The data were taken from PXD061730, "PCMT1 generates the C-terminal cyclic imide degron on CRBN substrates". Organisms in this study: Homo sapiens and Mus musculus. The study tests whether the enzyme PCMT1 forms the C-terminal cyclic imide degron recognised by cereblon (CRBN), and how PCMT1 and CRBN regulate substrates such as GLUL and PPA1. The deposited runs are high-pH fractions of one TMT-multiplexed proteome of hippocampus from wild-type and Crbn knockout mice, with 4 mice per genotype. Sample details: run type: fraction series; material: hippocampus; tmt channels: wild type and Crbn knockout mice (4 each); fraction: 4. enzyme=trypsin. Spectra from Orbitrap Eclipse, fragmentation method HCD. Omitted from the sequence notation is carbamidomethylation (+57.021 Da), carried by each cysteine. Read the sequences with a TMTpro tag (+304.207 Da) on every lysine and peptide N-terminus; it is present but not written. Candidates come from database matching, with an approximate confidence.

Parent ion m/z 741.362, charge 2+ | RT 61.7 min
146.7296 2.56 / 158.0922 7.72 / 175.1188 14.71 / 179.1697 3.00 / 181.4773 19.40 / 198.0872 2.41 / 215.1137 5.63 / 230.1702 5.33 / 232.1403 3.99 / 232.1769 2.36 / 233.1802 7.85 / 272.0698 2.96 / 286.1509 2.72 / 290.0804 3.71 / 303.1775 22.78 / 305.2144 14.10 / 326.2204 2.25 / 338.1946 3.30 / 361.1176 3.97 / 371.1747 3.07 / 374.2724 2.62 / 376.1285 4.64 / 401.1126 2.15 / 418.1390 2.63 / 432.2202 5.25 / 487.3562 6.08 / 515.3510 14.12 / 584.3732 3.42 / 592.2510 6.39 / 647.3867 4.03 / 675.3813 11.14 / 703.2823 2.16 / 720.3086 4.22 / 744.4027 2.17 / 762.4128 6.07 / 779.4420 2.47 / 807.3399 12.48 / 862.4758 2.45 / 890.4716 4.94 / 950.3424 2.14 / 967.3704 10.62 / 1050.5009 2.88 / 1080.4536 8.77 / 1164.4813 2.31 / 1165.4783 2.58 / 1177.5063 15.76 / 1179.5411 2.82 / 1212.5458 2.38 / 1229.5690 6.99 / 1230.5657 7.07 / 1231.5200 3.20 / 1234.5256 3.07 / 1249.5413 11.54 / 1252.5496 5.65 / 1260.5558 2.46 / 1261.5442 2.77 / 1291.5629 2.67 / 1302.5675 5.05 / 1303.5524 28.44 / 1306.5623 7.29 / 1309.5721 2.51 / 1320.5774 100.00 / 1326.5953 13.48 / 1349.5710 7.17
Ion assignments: {"y1 +R": 175.1188, "y2 +G": 232.1403, "y3 +A": 303.1775, "y4 +E": 432.2202, "y5 +C": 592.2510, "y6 +Q": 720.3086, "y7 +S": 807.3399, "y8 +C": 967.3704, "y9 +L": 1080.4536, "b2 +PL": 515.3510, "b3 +C": 675.3813, "b4 +S": 762.4128, "b5 +Q": 890.4716, "b6 +C": 1050.5009, "b7 +E": 1179.5411, "y1-NH3": 158.0922, "y2-NH3": 215.1137, "y3-NH3": 286.1509, "y6-NH3": 703.2823, "y8-NH3": 950.3424, "b4-H2O": 744.4027, "a1": 374.2724, "a2": 487.3562, "a3": 647.3867, "a5": 862.4758, "int CEA": 361.1176, "int CSQ": 376.1285, "int QCE": 418.1390, "tag ion": 305.2144}
Match: PLCSQCEAGR
Conf.: 99%
Next best: none
Modified residues: only the fixed ones
Explained intensity: 39%
Cleavages seen: 9 of 9
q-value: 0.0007
Observed mass: 1480.709 Da
Order taken from the database: none